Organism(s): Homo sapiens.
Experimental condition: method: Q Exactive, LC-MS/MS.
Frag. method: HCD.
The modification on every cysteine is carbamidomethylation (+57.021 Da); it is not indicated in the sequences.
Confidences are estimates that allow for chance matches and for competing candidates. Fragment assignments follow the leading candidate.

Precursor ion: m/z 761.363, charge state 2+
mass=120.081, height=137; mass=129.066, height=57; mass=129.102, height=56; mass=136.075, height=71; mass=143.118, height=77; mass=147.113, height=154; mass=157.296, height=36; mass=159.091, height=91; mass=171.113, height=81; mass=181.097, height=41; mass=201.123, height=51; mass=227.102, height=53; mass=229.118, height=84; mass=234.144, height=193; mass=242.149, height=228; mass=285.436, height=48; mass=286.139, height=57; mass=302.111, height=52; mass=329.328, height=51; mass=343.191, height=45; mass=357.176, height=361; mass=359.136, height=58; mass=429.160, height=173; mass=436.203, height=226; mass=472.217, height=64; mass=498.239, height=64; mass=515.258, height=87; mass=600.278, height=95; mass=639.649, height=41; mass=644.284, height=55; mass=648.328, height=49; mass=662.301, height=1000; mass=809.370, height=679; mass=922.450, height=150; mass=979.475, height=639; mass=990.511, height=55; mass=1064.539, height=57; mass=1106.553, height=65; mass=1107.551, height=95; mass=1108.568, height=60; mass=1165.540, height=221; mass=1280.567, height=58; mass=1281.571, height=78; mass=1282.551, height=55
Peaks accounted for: 120.081 [imm F], 129.066 [b2], 129.102 [y1-H2O], 143.118 [int. GI-CO], 147.113 [y1], 159.091 [imm W], 171.113 [int. GI], 201.123 [int. ID-CO], 227.102 [int. PE], 229.118 [int. ID], 234.144 [y2], 242.149 [b3], 286.139 [int. GID], 302.111 [int. DW], 357.176 [b4], 359.136 [int. DWG], 429.160 [int. PESD], 436.203 [y4], 472.217 [int. GIDW], 600.278 [b6], 644.284 [y6-H2O], 662.301 [y6], 809.370 [y7], 922.450 [y8], 979.475 [y9], 1165.540 [y10], 1280.567 [y11], 1281.571 [y11 13C]
Candidates, best first:
* AGIDWGIFPESDSK	high, 99%
Modifications: none; Cleavages seen: 10 of 13; Source protein: CDK5 regulatory subunit-associated protein 3 (CDK5RAP3, Q96JB5); Protein positions: 290-303; Species: Homo sapiens; Order not fixed by the main ion series: A1-G2, P9-E10, S11-D12